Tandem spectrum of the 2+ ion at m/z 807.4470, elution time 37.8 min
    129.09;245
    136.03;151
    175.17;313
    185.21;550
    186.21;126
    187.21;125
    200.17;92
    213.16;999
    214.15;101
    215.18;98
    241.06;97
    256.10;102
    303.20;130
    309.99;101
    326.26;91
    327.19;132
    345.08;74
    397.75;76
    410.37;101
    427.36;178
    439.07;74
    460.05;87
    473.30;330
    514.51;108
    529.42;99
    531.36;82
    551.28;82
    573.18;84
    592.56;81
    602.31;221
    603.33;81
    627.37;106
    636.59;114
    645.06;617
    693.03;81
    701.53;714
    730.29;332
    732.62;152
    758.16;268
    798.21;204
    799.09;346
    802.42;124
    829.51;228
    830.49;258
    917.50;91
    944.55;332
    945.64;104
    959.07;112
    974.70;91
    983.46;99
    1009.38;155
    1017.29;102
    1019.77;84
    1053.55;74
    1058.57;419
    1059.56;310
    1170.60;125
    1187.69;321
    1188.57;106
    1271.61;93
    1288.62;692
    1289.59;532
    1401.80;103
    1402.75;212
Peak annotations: y1 at 175.17 | a2 at 185.21 | b2 at 213.16 | y2 at 303.20 | b3 at 326.26 | b4 at 427.36 | y4 at 473.30 | y5 at 602.31 | y5 13C at 603.33 | y11++ at 645.06 | y12++ at 701.53 | y6 at 730.29 | y13++ at 758.16 | y7 at 829.51 | y8 at 944.55 | y8 13C at 945.64 | y9 at 1058.57 | y9 13C at 1059.56 | y10-NH3 at 1170.60 | y10 at 1187.69 | y10 13C at 1188.57 | y11-NH3 at 1271.61 | y11 at 1288.62 | y11 13C at 1289.59 | y12 at 1401.80
Assignment: VLITENDVKEGLQR (confidence 0.99)
Mods: none | Chemical formula: C69H120N20O24 | Calculated monoisotopic mass: 1612.8784 Da | Error: +0.6 ppm | Matched intensity: 63% | Bonds covered: 12 of 13 | Protein's organism: Homo sapiens | Neutral mass: 1612.879 Da | Order not shown by the fragments: G11-L12

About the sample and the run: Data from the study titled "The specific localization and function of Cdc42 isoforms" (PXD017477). The biological material was derived from Homo sapiens. The sample: strain: HEK; material: cell lysate; extract: GFP-Trap immunoprecipitation, on-bead trypsin/LysC digest; time: 2 days after transfection. Enzymatic digestion was performed using trypsin. The instrument was Orbitrap Fusion, and the fragmentation method was HCD. Fragments were measured at unit resolution, so match them within 0.5 m/z.